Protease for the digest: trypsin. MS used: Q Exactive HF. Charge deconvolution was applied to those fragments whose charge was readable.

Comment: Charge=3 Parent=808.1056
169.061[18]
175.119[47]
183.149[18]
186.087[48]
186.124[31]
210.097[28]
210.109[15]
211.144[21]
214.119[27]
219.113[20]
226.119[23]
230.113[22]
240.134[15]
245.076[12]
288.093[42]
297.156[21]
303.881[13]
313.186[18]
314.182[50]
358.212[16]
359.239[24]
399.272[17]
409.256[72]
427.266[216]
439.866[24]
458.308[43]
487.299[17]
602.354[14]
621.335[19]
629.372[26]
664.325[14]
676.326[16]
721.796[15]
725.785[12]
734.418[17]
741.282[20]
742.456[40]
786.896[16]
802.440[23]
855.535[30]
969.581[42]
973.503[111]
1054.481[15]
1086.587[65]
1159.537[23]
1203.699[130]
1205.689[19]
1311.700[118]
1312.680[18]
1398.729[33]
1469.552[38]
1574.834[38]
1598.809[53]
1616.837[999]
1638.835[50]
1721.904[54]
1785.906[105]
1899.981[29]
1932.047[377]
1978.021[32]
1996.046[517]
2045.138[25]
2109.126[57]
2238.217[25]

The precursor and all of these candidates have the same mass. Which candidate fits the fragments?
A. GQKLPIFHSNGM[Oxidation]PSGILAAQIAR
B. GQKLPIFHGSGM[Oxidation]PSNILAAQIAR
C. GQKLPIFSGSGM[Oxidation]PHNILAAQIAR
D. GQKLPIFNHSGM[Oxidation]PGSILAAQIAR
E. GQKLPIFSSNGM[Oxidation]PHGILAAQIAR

C, peptide GQKLPIFSGSGM[Oxidation]PHNILAAQIAR. Matched b and y ions: 13 for A, 14 for B, 16 for C, 13 for D and 13 for E.

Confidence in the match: 0.99
Annotation: 175.119 is y1, 359.239 is y3, 487.299 is y4, 629.372 is y6, 742.456 is y7, 855.535 is y8, 969.581 is y9, 1203.699 is y11, 602.354 is y11++, 1638.835 is y16, 1785.906 is y17, 1996.046 is y19, 2109.126 is y20, 186.087 is b2, 314.182 is b3, 427.266 is b4, 1574.834 is y16-CH4SO, 1721.904 is y17-CH4SO, 1932.047 is y19-CH4SO, 1978.021 is y19-H2O, 2045.138 is y20-CH4SO, 169.061 is b2-NH3, 297.156 is b3-NH3, 409.256 is b4-H2O, 399.272 is a4, 313.186 is int AQI, 358.212 is int PIF